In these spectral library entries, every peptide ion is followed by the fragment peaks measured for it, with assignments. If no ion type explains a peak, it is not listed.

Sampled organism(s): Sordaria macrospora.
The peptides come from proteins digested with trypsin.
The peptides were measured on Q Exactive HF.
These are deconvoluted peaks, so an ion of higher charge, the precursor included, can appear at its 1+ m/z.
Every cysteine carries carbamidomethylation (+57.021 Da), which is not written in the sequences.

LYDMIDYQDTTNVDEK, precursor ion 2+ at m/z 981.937
136.076 19 Imm-Y
249.160 28 a2
277.155 15 b2
360.159 14 internal DMI
391.184 17 y3
392.182 100 b3
523.223 13 b4
604.296 15 y5
705.341 11 y6
806.391 16 y7
921.419 22 y8
1032.453 12 y9-NH3
1049.477 15 y9
1212.539 24 y10
1327.566 51 y11
1440.650 18 y12
1686.719 10 y14
Est. probability: 99%

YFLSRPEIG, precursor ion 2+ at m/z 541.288
84.045 5 Imm-E-H2O
86.097 55 Imm-L/I
120.081 31 Imm-F
136.076 100 Imm-Y
199.108 4 internal PE-CO
201.124 5 internal LS
227.102 7 internal PE
283.145 75 a2
311.140 19 b2
357.225 6 internal LSR
415.221 4 y4
658.353 28 y6
771.438 74 y7
918.506 20 y8
Est. probability: 98%